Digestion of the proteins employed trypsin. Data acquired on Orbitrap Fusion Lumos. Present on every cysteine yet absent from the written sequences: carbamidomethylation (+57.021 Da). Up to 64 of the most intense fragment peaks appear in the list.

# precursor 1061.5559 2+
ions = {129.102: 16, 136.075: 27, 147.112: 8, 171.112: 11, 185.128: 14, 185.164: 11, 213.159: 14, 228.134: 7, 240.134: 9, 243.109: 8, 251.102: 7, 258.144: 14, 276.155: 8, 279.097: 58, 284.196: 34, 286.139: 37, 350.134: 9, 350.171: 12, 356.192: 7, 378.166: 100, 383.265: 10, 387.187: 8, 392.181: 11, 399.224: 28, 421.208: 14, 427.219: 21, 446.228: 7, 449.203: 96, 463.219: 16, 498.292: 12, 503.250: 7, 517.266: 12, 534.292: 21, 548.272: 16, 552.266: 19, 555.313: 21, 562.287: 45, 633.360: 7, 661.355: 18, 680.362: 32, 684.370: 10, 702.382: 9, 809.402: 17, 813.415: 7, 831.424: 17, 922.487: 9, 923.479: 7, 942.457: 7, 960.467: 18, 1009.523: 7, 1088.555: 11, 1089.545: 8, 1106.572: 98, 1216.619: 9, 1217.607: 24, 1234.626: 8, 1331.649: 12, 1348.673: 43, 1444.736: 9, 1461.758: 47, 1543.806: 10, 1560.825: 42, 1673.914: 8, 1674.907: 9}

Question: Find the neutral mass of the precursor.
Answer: From (m/z − 1.00728) × 2 we get 2121.097 Da.

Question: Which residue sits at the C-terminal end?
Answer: The residue is lysine (K).

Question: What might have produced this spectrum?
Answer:
- YDVAIVLNQPSLEKFEEK [0.99]

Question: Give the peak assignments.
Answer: 147.11 (y1) | 276.16 (y2) | 552.27 (y4) | 680.36 (y5) | 809.40 (y6) | 922.49 (y7) | 1009.52 (y8) | 1106.57 (y9) | 1234.63 (y10) | 1348.67 (y11) | 1461.76 (y12) | 1560.83 (y13) | 1673.91 (y14) | 279.10 (b2) | 378.17 (b3) | 449.20 (b4) | 562.29 (b5) | 661.36 (b6) | 129.10 (y1-H2O) | 258.14 (y2-H2O) | 387.19 (y3-H2O) | 1088.56 (y9-H2O) | 1089.55 (y9-NH3) | 1216.62 (y10-H2O) | 1217.61 (y10-NH3) | 1331.65 (y11-NH3) | 1444.74 (y12-NH3) | 1543.81 (y13-NH3) | 251.10 (a2) | 350.17 (a3) | 421.21 (a4) | 534.29 (a5) | 633.36 (a6) | 171.11 (internal-VA) | 185.13 (internal-AI) | 185.16 (internal-IV-CO) | 213.16 (internal-IV) | 228.13 (internal-LN) | 243.11 (internal-NQ) | 284.20 (internal-VAI) | 286.14 (internal-DVA) | 356.19 (internal-LNQ) | 383.27 (internal-VAIV) | 399.22 (internal-DVAI) | 427.22 (internal-PSLE) | 555.31 (internal-PSLEK) | 702.38 (internal-PSLEKF) | 136.08 (imm(Y)) | 1674.91 (y14 isotope)